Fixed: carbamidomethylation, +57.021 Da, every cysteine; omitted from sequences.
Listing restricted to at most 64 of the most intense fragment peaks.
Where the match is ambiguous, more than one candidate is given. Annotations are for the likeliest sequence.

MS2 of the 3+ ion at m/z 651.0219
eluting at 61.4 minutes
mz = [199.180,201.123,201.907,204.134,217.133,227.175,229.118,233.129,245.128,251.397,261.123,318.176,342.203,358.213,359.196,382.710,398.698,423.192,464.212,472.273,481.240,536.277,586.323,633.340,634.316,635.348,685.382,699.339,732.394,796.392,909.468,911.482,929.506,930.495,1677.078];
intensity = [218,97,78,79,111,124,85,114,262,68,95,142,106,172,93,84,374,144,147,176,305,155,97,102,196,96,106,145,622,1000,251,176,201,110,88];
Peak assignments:
  423.19 y3
  536.28 y4
  699.34 y5
  796.39 y6
  398.70 y6 2+
  909.47 y7
  227.18 b2
  342.20 b3
  685.38 b6
  929.51 b8
  359.20 y3-CH4SO
  732.39 y6-CH4SO
  911.48 b8-H2O
  199.18 a2
  201.12 int(LD-CO)
  217.13 int(PF-CO)
  229.12 int(LD)
  233.13 int(PY-CO)
  245.13 int(PF)
  261.12 int(PY)
  358.21 int(PFI)
Candidate: LLDIETPFILPYLM[Oxidation]EK
P(correct): 0.99
Also possible: none
Modifications: oxidation on M14
Theoretical neutral mass: 1950.0424 Da
Precursor error: +0.8 ppm
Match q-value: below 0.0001
Protein: Nucleoporin NUP170 (NUP170, P38181)
Protein positions: 1174-1189
Taxon: Saccharomyces cerevisiae
Neutral mass: 1950.044 Da
Residues whose order the peaks leave open: I4-T6, P7-F8, M14-K16

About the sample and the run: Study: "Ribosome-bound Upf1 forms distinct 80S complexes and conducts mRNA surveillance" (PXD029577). Organism: Saccharomyces cerevisiae. Sample conditions: method: Orbitrap Fusion Lumos, C-terminal FLAG tag dataset. Digested with trypsin.